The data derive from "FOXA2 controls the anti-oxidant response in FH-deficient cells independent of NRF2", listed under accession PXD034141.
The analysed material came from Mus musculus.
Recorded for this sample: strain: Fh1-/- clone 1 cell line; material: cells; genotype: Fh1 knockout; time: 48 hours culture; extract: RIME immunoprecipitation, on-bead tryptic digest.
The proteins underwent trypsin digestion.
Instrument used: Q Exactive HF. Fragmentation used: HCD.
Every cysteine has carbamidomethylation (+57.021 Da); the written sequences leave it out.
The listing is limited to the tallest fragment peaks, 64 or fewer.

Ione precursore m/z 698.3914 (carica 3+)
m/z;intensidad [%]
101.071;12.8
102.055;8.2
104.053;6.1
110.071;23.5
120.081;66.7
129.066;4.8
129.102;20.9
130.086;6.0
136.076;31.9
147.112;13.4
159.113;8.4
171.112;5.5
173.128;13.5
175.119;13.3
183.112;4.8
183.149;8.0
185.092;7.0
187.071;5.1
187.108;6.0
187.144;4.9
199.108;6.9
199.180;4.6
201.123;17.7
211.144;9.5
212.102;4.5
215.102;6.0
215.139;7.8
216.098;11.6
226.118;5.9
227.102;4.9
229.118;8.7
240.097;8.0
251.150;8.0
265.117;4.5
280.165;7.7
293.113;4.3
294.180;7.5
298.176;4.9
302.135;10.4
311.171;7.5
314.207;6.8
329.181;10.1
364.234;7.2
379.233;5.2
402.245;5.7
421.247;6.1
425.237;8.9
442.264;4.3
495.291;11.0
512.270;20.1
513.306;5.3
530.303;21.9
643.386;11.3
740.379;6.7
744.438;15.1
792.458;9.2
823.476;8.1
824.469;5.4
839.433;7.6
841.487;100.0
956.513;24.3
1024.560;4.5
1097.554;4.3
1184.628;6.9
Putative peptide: QSLLAPLSVDIDPTIQQVR (0.99)
Calculated monoisotopic mass: 2092.1528 Da; Precursor mass error: -0.2 ppm; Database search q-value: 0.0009; Observed mass: 2092.152 Da; Residues whose order the peaks leave open: Q1-S2, P6-V9, Q17-V18
Annotated peaks:
101.071: a1
159.113: int(SV-CO)
171.112: int(PT-CO)
173.128: int(SL-CO)
175.119: y1
183.112: int(SL-H2O)
183.149: int(PL-CO)
187.108: int(SV)
187.144: int(TI-CO)
199.108: int(PT)
201.123: int(SL)
211.144: int(PL)
215.102: int(VD)
215.139: int(TI)
216.098: b2
229.118: int(DI)
280.165: int(PLS-H2O)
298.176: int(PLS)
302.135: int(SVD)
311.171: b3-H2O
314.207: int(SLL)
329.181: b3
402.245: y3
421.247: y7²⁺
425.237: b4-NH3
442.264: b4
495.291: b5-H2O
512.270: int(PLSVD)
513.306: b5
530.303: y4
643.386: y5
744.438: y6
792.458: b8-H2O
823.476: y7-H2O
824.469: y7-NH3
841.487: y7
956.513: y8
1024.560: b10
1184.628: y10